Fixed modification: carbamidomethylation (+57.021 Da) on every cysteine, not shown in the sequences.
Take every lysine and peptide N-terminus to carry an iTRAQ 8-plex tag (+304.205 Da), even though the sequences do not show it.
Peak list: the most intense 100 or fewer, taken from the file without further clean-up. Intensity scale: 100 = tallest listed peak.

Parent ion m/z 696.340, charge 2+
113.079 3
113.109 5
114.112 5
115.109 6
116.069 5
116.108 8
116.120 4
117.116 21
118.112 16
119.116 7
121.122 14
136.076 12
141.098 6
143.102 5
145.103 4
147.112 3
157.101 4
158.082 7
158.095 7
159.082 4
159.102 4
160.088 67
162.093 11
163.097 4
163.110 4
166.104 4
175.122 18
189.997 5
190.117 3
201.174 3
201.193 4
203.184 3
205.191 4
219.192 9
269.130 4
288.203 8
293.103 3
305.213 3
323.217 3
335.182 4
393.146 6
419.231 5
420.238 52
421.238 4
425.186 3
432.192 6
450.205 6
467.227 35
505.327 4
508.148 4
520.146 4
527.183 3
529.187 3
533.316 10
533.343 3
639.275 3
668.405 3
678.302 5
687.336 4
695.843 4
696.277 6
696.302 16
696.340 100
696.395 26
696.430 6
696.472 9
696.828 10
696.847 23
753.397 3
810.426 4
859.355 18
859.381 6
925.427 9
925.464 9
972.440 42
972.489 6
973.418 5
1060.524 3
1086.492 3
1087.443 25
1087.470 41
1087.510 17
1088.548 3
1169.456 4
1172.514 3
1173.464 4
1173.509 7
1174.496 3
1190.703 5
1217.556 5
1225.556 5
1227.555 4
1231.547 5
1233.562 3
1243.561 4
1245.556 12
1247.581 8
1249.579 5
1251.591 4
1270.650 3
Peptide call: DIYGGDYER, 99%
Mods: only the fixed ones | Calculated mass: 1390.6672 Da | Share of listed intensity explained: 45% | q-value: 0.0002 | Precursor neutral mass: 1390.665 Da | Residues the ladder does not order: Y3-G4, Y7-E8
Assigned peaks: tag reporter = 113.109, tag reporter = 114.112, tag reporter = 115.109, tag reporter = 116.108, tag reporter = 116.120, tag reporter = 117.116, tag reporter = 118.112, tag reporter = 119.116, tag reporter = 121.122, imm(Y) = 136.076, y1-NH3 = 158.095, y1 = 175.122, tag ion = 305.213, b1 = 420.238, b1 M+1 = 421.238, y3-NH3 = 450.205, y3 = 467.227, a2 = 505.327, b2 = 533.316, y5 = 639.275, a3 = 668.405, prec-H2O 2+ = 687.336, prec 2+ = 696.340, b4 = 753.397, b5 = 810.426, y7 = 859.355, b6 = 925.464, y8 = 972.440, b8 = 1217.556

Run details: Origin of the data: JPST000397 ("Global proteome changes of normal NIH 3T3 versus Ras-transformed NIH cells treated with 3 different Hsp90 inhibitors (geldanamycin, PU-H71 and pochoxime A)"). The origin of the sample is Mus musculus. Recorded for this sample: material: cultured fibroblast cells; time: 24 h treatment; medium: DMEM with 10% fetal bovine serum; mixed in run: normal NIH-3T3 and Ras-transformed NIH-3T3 cells treated with vehicle (DMSO), geldanamycin, PU-H71 or pochoxime A. The peptides come from proteins digested with trypsin. Instrument: TripleTOF 5600.